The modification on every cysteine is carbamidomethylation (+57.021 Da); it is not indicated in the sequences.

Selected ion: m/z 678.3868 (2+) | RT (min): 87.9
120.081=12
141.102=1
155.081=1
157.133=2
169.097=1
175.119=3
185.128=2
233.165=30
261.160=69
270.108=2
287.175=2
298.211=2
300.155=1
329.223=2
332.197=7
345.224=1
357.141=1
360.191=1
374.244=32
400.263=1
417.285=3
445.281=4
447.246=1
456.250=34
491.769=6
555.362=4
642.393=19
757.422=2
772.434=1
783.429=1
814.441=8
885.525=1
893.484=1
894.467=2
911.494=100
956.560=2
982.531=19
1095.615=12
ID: LFLAPGDSPIGLR
Estimated confidence: 99%
Modified residues: none
Elemental formula: C63H102N16O17
Calculated monoisotopic mass: 1354.7609 Da
Precursor error: -1.4 ppm
Intensity explained: 96%
Backbone bonds with an ion: 9 of 12
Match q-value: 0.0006
Order not fixed by the main ion series: L1-F2, P9-I10, G11-L12
Peak identities: imm F 120.08, int(AP-CO) 141.10, int(PG) 155.08, int(LA-CO) 157.13, int(AP) 169.10, y1 175.12, int(LA) 185.13, a2 233.17, b2 261.16, int(PGD) 270.11, int(FLA) 332.20, y3 345.22, int(PGDS) 357.14, b3 374.24, a4 417.29, b4 445.28, y9-H2O++ 447.25, y9++ 456.25, y10++ 491.77, y5 555.36, y6 642.39, y7 757.42, y8 814.44, y9-H2O 893.48, y9-NH3 894.47, y9 911.49, y10 982.53, y11 1095.62

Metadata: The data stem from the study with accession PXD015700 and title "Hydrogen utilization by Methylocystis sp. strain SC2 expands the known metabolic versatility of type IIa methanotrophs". The sample was sourced from Methylocystis hydrogenophila. Conditions of this sample: strain: SC2; material: cells. The peptides result from digestion with trypsin. The measurements were made on Q Exactive.